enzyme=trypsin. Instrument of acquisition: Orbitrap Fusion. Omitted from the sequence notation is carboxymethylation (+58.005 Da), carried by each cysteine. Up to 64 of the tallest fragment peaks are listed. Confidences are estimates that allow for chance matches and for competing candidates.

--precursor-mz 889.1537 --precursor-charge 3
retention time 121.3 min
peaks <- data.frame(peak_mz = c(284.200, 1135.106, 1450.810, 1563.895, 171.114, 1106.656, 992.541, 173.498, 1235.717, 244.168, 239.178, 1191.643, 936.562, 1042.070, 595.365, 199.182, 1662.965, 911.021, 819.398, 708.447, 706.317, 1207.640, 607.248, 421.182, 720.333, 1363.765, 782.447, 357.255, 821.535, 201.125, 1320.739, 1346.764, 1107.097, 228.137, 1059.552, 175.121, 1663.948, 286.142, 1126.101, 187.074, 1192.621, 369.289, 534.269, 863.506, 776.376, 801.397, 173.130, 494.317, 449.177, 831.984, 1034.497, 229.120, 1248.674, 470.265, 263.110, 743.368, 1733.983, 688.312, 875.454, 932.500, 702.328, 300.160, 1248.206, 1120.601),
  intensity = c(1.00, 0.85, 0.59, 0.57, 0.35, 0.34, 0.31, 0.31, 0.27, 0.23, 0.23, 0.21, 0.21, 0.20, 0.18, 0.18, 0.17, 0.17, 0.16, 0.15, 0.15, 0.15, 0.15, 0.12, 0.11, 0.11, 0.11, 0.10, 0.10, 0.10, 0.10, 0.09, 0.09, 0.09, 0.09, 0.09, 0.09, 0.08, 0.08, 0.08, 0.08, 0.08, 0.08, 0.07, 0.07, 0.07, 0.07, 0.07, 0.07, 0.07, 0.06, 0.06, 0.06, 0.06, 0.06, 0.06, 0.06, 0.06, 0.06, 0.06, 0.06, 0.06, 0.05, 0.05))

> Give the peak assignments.
m/z 244.168: y2
m/z 357.255: y3
m/z 494.317: y4
m/z 595.365: y5
m/z 708.447: y6
m/z 821.535: y7
m/z 936.562: y8
m/z 1106.656: y10
m/z 1235.717: y11
m/z 1363.765: y12
m/z 1450.810: y13
m/z 1563.895: y14
m/z 782.447: y14 2+
m/z 1662.965: y15
m/z 831.984: y15 2+
m/z 1733.983: y16
m/z 911.021: y17 2+
m/z 992.541: y18 2+
m/z 1042.070: y19 2+
m/z 1135.106: y21 2+
m/z 1191.643: y22 2+
m/z 1248.206: y23 2+
m/z 171.114: b2
m/z 284.200: b3
m/z 932.500: b9
m/z 1346.764: y12-NH3
m/z 1126.101: y21-H2O 2+
m/z 173.130: int. LS-CO
m/z 187.074: int. GE
m/z 201.125: int. LS
m/z 229.120: int. EV
m/z 263.110: int. VM(+31.99)
m/z 286.142: int. GEV
m/z 300.160: int. IGE
m/z 421.182: int. VM(+31.99)SA
m/z 449.177: int. GEVM(+31.99)

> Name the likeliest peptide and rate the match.
GLLIGEVM(+31.99)SAVLSQEGIDILTHLPK
Match probability: 0.90
Lower-ranked matches: none

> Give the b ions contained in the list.
b2, b3 and b9.

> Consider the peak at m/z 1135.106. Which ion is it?
Ion: y21 2+. m/z: 1135.106. Corresponds to the last 21 residues (GEVMSAVLSQEGIDILTHLPK), charge 2+.

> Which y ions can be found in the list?
y2, y3, y4, y5, y6, y7, y8, y10, y11, y12, y13, y14, y15, y16, y17, y18, y19, y21, y22 and y23.

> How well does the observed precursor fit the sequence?
By calculation the m/z is 889.1542, which means an error of -0.6 ppm.